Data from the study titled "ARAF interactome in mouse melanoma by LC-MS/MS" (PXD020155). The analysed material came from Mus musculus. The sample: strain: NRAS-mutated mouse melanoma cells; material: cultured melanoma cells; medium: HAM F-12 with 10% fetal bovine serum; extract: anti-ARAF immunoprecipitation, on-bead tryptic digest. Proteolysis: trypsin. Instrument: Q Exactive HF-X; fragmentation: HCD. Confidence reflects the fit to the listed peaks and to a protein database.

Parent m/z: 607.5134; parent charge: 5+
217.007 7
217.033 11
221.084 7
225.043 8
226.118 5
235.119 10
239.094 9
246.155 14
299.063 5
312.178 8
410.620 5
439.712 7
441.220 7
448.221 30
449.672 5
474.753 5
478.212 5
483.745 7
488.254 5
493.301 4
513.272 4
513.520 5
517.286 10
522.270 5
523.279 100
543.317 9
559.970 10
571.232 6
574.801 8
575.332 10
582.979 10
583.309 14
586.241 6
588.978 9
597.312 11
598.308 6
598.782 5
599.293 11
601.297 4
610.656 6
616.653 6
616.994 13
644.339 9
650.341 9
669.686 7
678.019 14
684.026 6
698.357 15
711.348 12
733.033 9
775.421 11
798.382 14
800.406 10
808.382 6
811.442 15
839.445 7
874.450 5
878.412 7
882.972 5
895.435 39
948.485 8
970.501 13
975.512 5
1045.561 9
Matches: {"RPALHPLHRGLGEDQSTTTAPSNGVEHR": 0.90}
Explained intensity: 33% | Protein: Myotubularin-related protein 13 (Sbf2, E9PXF8) | Position in protein: 1724-1751 | Organism: Mus musculus | Neutral mass: 3032.531 Da | Stretches of unproven order: R1-H5, P6-D14, G24-V25, H27-R28
Annotation: 312.18 (y2+); 441.22 (y3+); 597.31 (y5+); 711.35 (y6+); 798.38 (y7+); 895.44 (y8+); 448.22 (y8++); 483.75 (y9++); 575.33 (b5+); 775.42 (b14++); 517.29 (b14+++); 839.45 (b15++); 559.97 (b15+++); 882.97 (b16++); 588.98 (b16+++); 522.27 (y4-H2O+); 878.41 (y8-NH3+); 439.71 (y8-NH3++); 874.45 (b16-NH3++); 975.51 (b18-NH3++)